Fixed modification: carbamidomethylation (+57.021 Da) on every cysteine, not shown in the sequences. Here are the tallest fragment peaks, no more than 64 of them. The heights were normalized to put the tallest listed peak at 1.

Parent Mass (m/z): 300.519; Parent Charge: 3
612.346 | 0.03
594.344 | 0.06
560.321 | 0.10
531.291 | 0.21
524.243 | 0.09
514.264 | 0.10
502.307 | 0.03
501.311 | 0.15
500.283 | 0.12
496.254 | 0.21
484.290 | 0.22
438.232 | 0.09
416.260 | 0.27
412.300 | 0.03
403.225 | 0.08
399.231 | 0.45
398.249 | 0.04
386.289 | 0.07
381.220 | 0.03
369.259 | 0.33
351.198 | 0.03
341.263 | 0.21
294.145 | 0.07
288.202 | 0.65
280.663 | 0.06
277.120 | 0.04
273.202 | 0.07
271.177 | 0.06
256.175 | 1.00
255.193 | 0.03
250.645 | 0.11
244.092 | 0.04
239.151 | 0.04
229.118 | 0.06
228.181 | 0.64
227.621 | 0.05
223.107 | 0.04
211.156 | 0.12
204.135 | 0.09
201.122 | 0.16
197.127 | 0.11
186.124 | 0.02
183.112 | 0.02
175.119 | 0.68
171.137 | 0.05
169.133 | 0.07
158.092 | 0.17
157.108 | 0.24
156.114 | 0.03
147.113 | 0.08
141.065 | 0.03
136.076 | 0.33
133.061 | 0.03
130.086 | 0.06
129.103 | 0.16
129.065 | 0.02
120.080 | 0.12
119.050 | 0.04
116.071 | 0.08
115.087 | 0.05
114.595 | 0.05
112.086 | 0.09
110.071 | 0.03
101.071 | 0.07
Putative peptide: RVIDQIR
P(correct): 0.90
Alternatives: RVLDQIR [0.10]
Mass alone cannot separate the I and L versions.
Molecular formula: C38H70N14O11
Order not fixed by the main ion series: R1-V2
Matched peaks (best match):
imm(Q) 101.071
imm(R-NH3) 112.086
b2-NH3 2+ 120.080
y1-H2O 157.108
y1-NH3 158.092
y1 175.119
ID-CO internal 201.122
a2 228.181
ID internal 229.118
b2-NH3 239.151
DQ internal 244.092
b2 256.175
y2-NH3 271.177
y2 288.202
a3 341.263
b3 369.259
y3-H2O 398.249
y3-NH3 399.231
y3 416.260
b4 484.290
y4-NH3 514.264
y4 531.291
b5-H2O 594.344
b5 612.346

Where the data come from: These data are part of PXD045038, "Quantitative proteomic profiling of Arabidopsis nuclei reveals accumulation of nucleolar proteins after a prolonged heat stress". Organism of origin: Arabidopsis thaliana. Proteins were proteolysed with trypsin. These spectra were measured on Q Exactive Plus.